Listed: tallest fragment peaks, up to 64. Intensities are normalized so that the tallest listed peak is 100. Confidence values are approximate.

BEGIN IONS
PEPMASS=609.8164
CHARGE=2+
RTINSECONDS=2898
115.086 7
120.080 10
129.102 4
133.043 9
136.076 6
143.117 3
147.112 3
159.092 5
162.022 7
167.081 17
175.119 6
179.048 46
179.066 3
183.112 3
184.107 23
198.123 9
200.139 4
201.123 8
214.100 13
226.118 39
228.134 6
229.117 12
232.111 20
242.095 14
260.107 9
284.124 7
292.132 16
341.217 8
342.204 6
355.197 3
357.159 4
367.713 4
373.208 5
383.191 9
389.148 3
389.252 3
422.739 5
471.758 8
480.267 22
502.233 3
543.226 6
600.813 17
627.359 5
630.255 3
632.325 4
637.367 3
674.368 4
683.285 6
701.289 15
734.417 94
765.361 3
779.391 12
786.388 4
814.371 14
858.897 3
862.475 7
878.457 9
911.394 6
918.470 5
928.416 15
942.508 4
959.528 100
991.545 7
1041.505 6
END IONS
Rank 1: QMPQPTFTLR 0.99
PTMs: none
Intensity explained: 51%
Bonds covered: 6 of 9
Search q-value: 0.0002
Organism: Homo sapiens
Measured neutral mass: 1217.618 Da
Peak annotations:
120.08  imm F
175.12  y1
198.12  internal PQ-CO
226.12  internal PQ
232.11  a2
242.10  b2-H2O
260.11  b2
357.16  b3
367.71  y6(2+)
389.25  y3
422.74  y7-H2O(2+)
471.76  y8-NH3(2+)
480.27  y8(2+)
600.81  precursor-H2O(2+)
637.37  y5
734.42  y6
862.48  y7
942.51  y8-NH3
959.53  y8
Further peaks fit a co-eluting peptide: VELVFSATPEK, charge 2, m/z 610.33; its peaks: y1 147.11, b2 229.12, b3 342.20, y3 373.21, y6 632.33, y7 779.39, y8 878.46, y9 991.55

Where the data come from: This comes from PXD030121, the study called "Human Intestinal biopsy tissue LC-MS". The sample is from Homo sapiens. Sample conditions: material: colon biopsy tissue; clinical group: severe ulcerative colitis; treatment: none (no infliximab history). Cleavage enzyme: trypsin. The spectra come from Orbitrap Exploris 480, and fragmentation was by HCD.